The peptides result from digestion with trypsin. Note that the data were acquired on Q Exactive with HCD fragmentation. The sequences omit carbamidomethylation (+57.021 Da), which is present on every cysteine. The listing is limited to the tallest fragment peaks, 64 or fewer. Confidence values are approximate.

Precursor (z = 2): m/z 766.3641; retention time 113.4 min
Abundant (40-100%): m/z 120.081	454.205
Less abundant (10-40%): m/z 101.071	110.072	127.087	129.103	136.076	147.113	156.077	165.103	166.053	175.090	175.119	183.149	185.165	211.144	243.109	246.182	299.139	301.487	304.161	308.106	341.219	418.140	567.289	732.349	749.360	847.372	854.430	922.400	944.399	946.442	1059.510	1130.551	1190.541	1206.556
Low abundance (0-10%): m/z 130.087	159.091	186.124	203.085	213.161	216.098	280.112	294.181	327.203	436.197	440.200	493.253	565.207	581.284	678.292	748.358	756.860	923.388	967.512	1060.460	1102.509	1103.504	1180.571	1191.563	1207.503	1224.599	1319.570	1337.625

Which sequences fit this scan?
FCEQLSTVIPNSH, 99%

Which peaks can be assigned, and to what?
101.071 = immonium Q; 110.072 = immonium H; 120.081 = immonium F; 156.077 = y1; 243.109 = y2; 280.112 = a2; 308.106 = b2; 418.140 = int CEQ; 436.197 = y4-H2O; 454.205 = y4; 565.207 = b4; 567.289 = y5; 678.292 = b5; 854.430 = y8; 967.512 = y9

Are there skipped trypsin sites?
Count: 0.